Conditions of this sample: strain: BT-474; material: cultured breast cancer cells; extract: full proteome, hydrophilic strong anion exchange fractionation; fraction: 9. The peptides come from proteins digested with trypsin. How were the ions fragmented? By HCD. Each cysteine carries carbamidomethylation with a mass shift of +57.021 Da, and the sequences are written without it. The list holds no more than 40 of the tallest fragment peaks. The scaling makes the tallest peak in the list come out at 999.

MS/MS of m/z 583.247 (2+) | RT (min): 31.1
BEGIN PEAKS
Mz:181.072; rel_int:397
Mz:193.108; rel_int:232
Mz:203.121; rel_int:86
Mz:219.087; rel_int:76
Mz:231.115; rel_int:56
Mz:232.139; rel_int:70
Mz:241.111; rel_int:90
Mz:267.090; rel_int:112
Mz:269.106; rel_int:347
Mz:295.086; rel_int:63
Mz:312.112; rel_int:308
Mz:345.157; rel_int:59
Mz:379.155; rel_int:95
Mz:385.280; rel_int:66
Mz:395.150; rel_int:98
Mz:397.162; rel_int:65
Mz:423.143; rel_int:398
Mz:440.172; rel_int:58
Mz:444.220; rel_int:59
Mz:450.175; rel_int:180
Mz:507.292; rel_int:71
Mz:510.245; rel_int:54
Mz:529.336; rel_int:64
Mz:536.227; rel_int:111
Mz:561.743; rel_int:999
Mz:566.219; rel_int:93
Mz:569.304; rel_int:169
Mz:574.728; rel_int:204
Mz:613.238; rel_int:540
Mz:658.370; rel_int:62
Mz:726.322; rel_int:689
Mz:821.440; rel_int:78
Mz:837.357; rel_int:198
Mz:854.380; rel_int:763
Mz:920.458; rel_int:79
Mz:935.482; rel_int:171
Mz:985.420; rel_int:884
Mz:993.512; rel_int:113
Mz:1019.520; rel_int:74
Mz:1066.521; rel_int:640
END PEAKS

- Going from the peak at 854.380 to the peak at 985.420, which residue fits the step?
  The residue matching the gap of 131.040 is methionine (M), residue mass 131.040.

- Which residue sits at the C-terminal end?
  Arginine (R).

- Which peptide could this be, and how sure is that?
  [Carbamyl]-HMQLYCDR
Confidence: 0.99

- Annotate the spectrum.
  985.420 y7
854.380 y6
726.322 y5
613.238 y4
423.143 b3-17
181.072 b1
312.112 b2
574.728 precursor-17^2
837.357 y6-17
450.175 y3
536.227 b4-17
440.172 b3

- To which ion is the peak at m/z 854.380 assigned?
  m/z 854.380 is due to y6, that is, the last 6 residues (QLYCDR), charge 1+.

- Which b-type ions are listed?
  b1, b2 and b3.